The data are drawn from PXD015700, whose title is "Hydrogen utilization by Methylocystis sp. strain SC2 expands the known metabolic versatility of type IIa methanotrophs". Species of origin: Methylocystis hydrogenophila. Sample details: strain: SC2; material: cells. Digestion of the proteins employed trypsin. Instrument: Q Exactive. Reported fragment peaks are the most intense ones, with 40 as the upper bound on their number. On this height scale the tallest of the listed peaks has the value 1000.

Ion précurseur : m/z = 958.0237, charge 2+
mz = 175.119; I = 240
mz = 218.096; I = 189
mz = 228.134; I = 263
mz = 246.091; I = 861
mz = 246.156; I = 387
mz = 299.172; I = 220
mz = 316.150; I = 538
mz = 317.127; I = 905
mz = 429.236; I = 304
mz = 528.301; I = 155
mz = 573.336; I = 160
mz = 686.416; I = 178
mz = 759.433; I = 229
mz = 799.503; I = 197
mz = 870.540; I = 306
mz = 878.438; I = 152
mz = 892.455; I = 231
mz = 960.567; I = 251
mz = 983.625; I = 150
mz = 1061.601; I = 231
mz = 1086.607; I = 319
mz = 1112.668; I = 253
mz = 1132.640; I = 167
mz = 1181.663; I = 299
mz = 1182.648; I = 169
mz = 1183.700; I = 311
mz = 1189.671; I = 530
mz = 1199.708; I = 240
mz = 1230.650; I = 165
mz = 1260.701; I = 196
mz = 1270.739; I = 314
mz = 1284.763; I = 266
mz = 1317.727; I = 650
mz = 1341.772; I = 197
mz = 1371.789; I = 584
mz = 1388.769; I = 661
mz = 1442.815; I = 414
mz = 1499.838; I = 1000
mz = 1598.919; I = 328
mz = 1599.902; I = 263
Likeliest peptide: NMAVGASTAELAILLVDAR (prob. 90%)
Modified residues: none
Formula: C82H143N23O27S
Calculated monoisotopic mass: 1914.0244 Da
Bonds covered: 15 of 18
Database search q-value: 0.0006
Protein: Sulfate adenylyltransferase subunit 1 (cysN, A0A3G8M5G0)
Protein positions: 119-137
Neutral mass: 1914.033 Da
Order not fixed by the main ion series: N1-M2, L15-D17
Peaks accounted for:
| m/z | ion |
|---|---|
| 175.119 | y(1)+ |
| 246.156 | y(2)+ |
| 573.336 | y(5)+ |
| 686.416 | y(6)+ |
| 799.503 | y(7)+ |
| 870.540 | y(8)+ |
| 983.625 | y(9)+ |
| 1112.668 | y(10)+ |
| 1183.700 | y(11)+ |
| 1284.763 | y(12)+ |
| 1371.789 | y(13)+ |
| 1442.815 | y(14)+ |
| 1499.838 | y(15)+ |
| 1598.919 | y(16)+ |
| 246.091 | b(2)+ |
| 317.127 | b(3)+ |
| 218.096 | a(2)+ |
| 228.134 | internal AVG |
| 299.172 | internal AVGA |